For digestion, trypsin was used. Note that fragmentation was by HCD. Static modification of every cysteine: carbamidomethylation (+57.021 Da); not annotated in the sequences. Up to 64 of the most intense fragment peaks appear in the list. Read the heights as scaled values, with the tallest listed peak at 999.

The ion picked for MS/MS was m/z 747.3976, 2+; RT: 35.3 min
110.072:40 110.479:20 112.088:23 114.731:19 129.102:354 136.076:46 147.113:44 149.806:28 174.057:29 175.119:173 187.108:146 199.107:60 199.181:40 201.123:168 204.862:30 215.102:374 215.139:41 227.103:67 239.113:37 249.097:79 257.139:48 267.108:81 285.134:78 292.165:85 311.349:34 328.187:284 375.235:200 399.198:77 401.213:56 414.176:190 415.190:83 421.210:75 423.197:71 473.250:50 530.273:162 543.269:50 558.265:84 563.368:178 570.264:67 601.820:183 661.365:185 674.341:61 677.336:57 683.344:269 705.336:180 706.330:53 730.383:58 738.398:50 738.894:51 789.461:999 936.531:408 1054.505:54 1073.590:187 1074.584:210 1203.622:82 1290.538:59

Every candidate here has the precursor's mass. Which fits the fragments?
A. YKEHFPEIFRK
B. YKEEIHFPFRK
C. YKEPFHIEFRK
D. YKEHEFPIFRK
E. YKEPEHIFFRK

A; YKEHFPEIFRK.

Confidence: very high
Matched peaks: 147.113 y1; 563.368 y4; 789.461 y6; 936.531 y7; 1073.590 y8; 601.820 y9++; 292.165 b2; 421.210 b3; 558.265 b4; 705.336 b5; 674.341 b10++; 129.102 y1-H2O; 530.273 a4; 738.398 parent-H2O++; 738.894 parent-NH3++; 414.176 internal-EHF; 110.072 imm. H; 112.088 imm. R-NH3; 136.076 imm. Y